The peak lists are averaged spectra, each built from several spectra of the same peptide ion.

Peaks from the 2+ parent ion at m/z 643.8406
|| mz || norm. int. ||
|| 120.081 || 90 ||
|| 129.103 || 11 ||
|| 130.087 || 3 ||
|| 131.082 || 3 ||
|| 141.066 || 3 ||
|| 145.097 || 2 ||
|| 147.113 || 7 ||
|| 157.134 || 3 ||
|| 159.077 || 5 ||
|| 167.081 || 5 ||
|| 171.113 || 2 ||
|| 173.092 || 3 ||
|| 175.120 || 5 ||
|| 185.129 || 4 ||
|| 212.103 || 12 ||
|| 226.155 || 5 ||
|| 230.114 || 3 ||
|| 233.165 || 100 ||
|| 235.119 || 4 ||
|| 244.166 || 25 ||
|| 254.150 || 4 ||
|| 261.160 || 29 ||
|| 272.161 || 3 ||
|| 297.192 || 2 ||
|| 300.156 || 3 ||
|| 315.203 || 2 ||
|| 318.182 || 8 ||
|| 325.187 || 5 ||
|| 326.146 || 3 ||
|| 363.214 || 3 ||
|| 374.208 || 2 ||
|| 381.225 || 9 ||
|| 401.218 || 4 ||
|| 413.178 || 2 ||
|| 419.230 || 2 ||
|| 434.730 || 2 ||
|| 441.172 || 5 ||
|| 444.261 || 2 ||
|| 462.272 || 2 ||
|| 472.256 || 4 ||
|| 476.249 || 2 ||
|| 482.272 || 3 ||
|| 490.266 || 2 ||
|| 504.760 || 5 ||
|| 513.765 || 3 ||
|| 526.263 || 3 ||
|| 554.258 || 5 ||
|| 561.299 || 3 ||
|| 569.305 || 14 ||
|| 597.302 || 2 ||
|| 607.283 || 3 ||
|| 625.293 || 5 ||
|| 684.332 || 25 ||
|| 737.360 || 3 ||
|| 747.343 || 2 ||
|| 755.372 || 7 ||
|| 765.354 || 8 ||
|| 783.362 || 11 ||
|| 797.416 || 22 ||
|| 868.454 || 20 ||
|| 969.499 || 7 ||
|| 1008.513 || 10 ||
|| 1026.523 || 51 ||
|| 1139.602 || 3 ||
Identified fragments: y1 147.113; y2 244.166; y3 381.225; y4 482.272; y5 569.305; y6 684.332; y7 797.416; y8 868.454; y8^2+ 434.730; y9 969.499; y10 1026.523; y10^2+ 513.765; y11 1139.602; b2 261.160; b3 318.182; b4 419.230; b5 490.266; y1-H2O 129.103; y1-NH3 130.087; y2-H2O 226.155; y3-H2O 363.214; y9-H2O^2+ 476.249; y10-H2O 1008.513; y10-H2O^2+ 504.760; y11-H2O^2+ 561.299; b4-H2O 401.218; b5-H2O 472.256; a2 233.165; a5 462.272; int. GT-CO 131.082; int. GT-H2O 141.066; int. TA-CO 145.097; int. AI-CO 157.134; int. GT 159.077; int. LG 171.113; int. TA 173.092; int. AI 185.129; int. GTA-H2O 212.103; int. GTA 230.114; int. HP 235.119; int. LGT-H2O 254.150; int. LGT 272.161; int. AID 300.156; int. STH 326.146; int. DSTH 441.172; imm(F) 120.081
Candidate sequences:
1. FLGTAIDSTHPK (prob. 0.99)
PTMs: none
Elemental formula: C58H91N15O18
Calculated monoisotopic mass: 1285.6667 Da
Stretches of unproven order: none

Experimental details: Source species: Escherichia coli. Ions fragmented via HCD.